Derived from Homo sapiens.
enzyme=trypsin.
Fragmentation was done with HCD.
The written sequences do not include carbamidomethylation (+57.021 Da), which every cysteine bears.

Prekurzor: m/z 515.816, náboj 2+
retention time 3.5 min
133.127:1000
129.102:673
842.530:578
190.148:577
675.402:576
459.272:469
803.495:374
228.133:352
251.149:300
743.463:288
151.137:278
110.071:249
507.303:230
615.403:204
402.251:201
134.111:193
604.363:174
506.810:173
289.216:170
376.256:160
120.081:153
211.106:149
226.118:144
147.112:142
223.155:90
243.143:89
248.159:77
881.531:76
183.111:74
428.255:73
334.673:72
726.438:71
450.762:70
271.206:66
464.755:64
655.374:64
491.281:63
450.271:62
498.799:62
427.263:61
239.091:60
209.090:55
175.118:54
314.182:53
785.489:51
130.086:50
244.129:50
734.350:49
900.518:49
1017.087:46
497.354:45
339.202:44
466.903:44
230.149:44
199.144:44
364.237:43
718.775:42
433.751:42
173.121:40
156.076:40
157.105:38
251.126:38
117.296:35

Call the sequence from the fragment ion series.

A precursor at m/z 515.816 with charge 2+ means a neutral mass of 1029.617 Da.

y ladder, starting at 19.018 for water plus a proton, read from the C-terminus:
y1 147.112: +128.094 = K
y2 248.159: +101.047 = T
y3 376.256: +128.097 = K
y4 491.281: +115.025 = D
y5 604.363: +113.082 = L/I
y6 675.402: +71.039 = A
y7 803.495: +128.093 = K
From the last y ion to the whole peptide (MH+): 227.13 = a gap consistent with A + R, or L/I + N, or Q + V

The b series is read from the N-terminus and starts from a proton (1.007):
b2 228.133: +227.126 = a gap consistent with A + R, or L/I + N, or Q + V
b4 427.263: +199.130 = a gap consistent with A + K
b6 655.374: +228.111 = a gap consistent with D + L/I, or E + V, or M + P
Step from the final b ion to the whole peptide (MH+ - H2O): 357.24 = residues not identified by this step

Combined: <gap 227.126>KALDKTK. These steps give only the mass of each gap. L is written for L/I.

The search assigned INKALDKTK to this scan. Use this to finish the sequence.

227.126 Da is IN, whose residues add up to 227.127.
The peptide's calculated mass is 1029.618 Da.

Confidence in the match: 99%
Explained peaks: y1-18 (129.102), y1-17 (130.086), y1 (147.112), b2-17 (211.106), b2 (228.133), y2-18 (230.149), y2 (248.159), internal NKA (314.182), b3-17 (339.202), y3 (376.256), y7^2+ (402.251), b4 (427.263), b8-18^2+ (433.751), y8-18^2+ (450.271), y8-17^2+ (450.762), y8^2+ (459.272), y4 (491.281), parent-18^2+ (506.810), parent-17^2+ (507.303), y5 (604.363), b6 (655.374), y6 (675.402), y7-18 (785.489), y7 (803.495), y8-17 (900.518)